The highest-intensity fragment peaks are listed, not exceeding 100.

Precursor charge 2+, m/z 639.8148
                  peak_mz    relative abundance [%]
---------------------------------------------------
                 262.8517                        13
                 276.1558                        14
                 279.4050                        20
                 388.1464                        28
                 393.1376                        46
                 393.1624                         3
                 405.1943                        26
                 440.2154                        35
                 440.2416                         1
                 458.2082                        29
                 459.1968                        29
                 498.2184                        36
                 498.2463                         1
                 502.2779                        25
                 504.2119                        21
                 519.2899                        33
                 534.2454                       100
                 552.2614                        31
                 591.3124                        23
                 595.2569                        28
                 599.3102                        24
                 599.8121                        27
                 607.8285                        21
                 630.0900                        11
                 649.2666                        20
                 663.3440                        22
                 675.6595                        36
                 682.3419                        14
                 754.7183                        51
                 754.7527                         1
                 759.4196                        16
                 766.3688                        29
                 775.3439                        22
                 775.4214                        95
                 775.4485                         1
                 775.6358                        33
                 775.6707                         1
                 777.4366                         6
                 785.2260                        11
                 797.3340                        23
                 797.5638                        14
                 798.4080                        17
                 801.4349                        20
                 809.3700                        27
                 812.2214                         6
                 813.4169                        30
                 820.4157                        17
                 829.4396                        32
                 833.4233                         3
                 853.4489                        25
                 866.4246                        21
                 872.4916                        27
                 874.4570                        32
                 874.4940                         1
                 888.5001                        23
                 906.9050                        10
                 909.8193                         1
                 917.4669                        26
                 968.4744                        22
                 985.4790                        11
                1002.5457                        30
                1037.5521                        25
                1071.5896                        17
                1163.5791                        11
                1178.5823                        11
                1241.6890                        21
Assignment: M(ox)ENILKEEEK - 0.99
PTMs: oxidation on M1 | Elemental formula: C53H91N13O21S | Error: -1.8 ppm | Matched intensity: 24% | Bond coverage: 6 of 9 | Residues whose order the peaks leave open: M1-E2, L5-K6, E9-K10
Fragment assignments: y2 at 276.1558; y3 at 405.1943; y4 at 534.2454; y6 at 775.4214; y7 at 888.5001; y8 at 1002.5457; b4 at 504.2119; b4-64 at 440.2154; b8-18 at 985.4790

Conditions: The peptides come from proteins digested with trypsin.